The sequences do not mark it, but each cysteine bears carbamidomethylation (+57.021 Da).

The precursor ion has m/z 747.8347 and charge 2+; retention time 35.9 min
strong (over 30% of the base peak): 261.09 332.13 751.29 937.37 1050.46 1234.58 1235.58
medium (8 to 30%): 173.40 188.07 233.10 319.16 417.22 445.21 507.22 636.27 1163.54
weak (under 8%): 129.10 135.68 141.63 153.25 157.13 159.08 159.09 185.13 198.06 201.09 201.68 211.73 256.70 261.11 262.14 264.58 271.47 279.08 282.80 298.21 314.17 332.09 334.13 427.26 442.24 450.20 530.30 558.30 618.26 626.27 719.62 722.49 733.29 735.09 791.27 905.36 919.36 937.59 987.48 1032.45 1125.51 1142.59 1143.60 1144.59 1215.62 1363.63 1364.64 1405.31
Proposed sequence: MEAIIWDEGMGDK [confident, 99%]
PTMs: none
Calculated mass: 1493.6531 Da
Precursor error: +1.2 ppm
Cleavages seen: 11 of 12
Protein: Elongation factor G (fusA2, A0A0D8FXL9)
Protein's organism: Ferrimicrobium acidiphilum
Neutral mass: 1493.655 Da
Order taken from the database: D12-K13
Fragment assignments:
937.37,y8
332.13,b3
1050.46,y9
261.09,b2
1235.58,y11 isotope
751.29,y7
1234.58,y11
233.10,a2
636.27,y6
445.21,b4
1163.54,y10
417.22,a4
507.22,y5
319.16,y3
314.17,internal-EAI
157.13,internal-AI-CO
1364.64,y12 isotope
450.20,y4
1363.63,y12
530.30,a5
618.26,y6-H2O
201.09,internal-EA
427.26,internal-EAII
919.36,y8-H2O
1032.45,y9-H2O
558.30,b5
298.21,internal-AII
262.14,y2
159.09,imm W
185.13,internal-AI
129.10,y1-H2O

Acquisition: Species sampled: Ferrimicrobium acidiphilum DSM 19497. Sample conditions: run type: fraction series; strain: DSM 19497; material: cells; fraction: basic reverse phase fraction 06. Proteolytic enzyme: trypsin. Measured on Orbitrap Fusion (HCD).